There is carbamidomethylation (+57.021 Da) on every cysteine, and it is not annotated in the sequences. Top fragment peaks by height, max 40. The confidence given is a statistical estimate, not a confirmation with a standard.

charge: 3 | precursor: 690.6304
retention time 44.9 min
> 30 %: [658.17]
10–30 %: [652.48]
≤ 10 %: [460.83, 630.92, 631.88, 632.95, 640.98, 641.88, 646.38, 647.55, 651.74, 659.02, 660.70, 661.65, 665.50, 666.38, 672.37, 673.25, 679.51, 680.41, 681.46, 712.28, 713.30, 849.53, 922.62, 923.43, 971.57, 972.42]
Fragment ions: 971.57 y16++ | 712.28 b6 | 922.62 y16-H3PO4++ | 658.17 precursor-H3PO4+++ | 713.30 b6 13C
Rank 1: KPEIEDVGS[+79.9663]DEEEEEKK 65%

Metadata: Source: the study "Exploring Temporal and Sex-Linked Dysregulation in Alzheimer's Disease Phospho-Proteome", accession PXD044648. Source organism: Mus musculus. Recorded for this sample: material: hippocampus; time: 9 months of age; extract: TiO2-enriched phosphopeptides. The digesting enzyme was trypsin. Acquisition: CID on LTQ Orbitrap Elite. Fragment tolerance: 0.5 m/z.